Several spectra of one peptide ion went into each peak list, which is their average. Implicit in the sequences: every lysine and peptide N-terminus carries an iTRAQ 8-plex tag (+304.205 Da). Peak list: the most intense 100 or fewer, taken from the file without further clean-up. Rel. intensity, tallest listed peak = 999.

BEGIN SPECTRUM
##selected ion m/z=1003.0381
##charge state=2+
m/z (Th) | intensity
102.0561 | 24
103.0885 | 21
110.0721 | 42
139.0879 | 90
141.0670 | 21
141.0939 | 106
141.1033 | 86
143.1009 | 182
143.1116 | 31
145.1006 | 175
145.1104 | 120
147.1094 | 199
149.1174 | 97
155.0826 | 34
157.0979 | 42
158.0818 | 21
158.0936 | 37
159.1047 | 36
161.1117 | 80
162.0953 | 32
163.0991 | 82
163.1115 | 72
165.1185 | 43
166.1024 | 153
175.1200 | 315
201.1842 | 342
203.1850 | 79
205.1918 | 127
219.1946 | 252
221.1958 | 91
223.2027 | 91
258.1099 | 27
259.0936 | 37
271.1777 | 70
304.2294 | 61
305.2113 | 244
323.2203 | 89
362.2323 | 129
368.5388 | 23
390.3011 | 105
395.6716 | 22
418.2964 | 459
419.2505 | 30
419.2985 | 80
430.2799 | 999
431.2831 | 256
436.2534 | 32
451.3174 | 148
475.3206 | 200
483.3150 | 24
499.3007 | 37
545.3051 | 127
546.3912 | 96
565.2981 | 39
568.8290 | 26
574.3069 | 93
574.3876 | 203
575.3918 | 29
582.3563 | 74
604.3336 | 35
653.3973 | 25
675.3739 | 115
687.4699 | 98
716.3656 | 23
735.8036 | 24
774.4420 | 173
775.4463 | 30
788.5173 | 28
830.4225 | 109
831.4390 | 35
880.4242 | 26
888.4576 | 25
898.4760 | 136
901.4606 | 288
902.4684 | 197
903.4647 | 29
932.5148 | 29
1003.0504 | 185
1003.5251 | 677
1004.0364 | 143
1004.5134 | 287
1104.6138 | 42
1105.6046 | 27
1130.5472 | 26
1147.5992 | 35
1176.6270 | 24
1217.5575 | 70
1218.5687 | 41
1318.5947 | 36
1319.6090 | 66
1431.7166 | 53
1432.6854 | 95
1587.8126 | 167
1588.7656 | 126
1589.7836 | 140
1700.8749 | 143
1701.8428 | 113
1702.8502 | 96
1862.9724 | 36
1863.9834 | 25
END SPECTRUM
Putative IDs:
  IGVLTSGGDAPGMN[Deamidated]AAIR	0.99
Mods: deamidation on N14; Formula: C78[13C]7H145N24[15N]O28S; Intensity explained: 45%; From protein: ATP-dependent 6-phosphofructokinase isozyme 1 (pfkA, P0A796); Protein's organism: Escherichia coli; Residues the ladder does not order: G7-D9, P11-M13, A15-I17
What each peak is: y4 = 430.2799; b1 = 418.2964; y1 = 175.1200; y9 = 901.4606; y4 13C = 431.2831; cleaved tag = 305.2113; b3 = 574.3876; b2 = 475.3206; y9 13C = 902.4684; prec^2 = 1003.0504; y17 = 1587.8126; b16-17 = 1700.8749; y5 = 545.3051; y8 = 830.4225; a1 = 390.3011; b4 = 687.4699; a3 = 546.3912; b1 13C = 419.2985; y2-17 = 271.1777; y13 = 1217.5575; y15 = 1431.7166; internal GV = 157.0979; b9 = 1104.6138; y13 13C = 1218.5687; y1-17 = 158.0936; y14 = 1318.5947; y8 13C = 831.4390; internal PG = 155.0826; b3 13C = 575.3918; y9 13C2 = 903.4647; b5 = 788.5173; b9 13C = 1105.6046; internal N[Deamidated]AA = 258.1099; y12 = 1130.5472; y15^2 = 716.3656

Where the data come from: Source organism: Escherichia coli. Fragmentation type: HCD.